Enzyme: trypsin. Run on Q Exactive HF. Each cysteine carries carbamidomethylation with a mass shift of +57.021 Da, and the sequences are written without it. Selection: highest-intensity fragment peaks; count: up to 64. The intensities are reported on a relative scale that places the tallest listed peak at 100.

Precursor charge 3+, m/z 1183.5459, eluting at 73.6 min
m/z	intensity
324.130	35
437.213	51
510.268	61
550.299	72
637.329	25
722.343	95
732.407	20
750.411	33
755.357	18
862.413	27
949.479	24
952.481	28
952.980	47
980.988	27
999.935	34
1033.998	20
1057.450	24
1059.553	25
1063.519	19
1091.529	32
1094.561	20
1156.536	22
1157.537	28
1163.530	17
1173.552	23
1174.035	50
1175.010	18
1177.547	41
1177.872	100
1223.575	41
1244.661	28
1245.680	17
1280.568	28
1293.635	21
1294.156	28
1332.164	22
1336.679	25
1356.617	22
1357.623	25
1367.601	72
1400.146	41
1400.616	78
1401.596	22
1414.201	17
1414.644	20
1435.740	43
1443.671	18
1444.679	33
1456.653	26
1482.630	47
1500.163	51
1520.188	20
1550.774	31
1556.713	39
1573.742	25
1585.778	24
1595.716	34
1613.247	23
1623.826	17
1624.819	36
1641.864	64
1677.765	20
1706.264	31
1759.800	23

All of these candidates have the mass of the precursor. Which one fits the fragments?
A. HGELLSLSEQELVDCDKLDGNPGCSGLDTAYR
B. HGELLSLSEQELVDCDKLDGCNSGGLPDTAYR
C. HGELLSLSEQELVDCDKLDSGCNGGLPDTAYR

The answer is C.

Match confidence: 0.99
Peak identities: 324.130 = b3 | 437.213 = b4 | 510.268 = y4 | 550.299 = b5 | 637.329 = b6 | 722.343 = y6 | 732.407 = b7-H2O | 750.411 = b7 | 862.413 = y16++ | 949.479 = y9 | 999.935 = y18++ | 1033.998 = b18++ | 1057.450 = y19++ | 1063.519 = y10 | 1091.529 = b19++ | 1094.561 = b10 | 1163.530 = b21++ | 1177.547 = precursor-H2O+++ | 1177.872 = precursor-NH3+++ | 1223.575 = b11 | 1280.568 = y12 | 1336.679 = b12 | 1356.617 = y24++ | 1357.623 = b25++ | 1367.601 = y13 | 1435.740 = b13 | 1456.653 = y26++ | 1482.630 = y14 | 1500.163 = y27++ | 1520.188 = b28++ | 1550.774 = b14 | 1556.713 = y28++ | 1595.716 = y15 | 1613.247 = y29++ | 1677.765 = y30++ | 1706.264 = y31++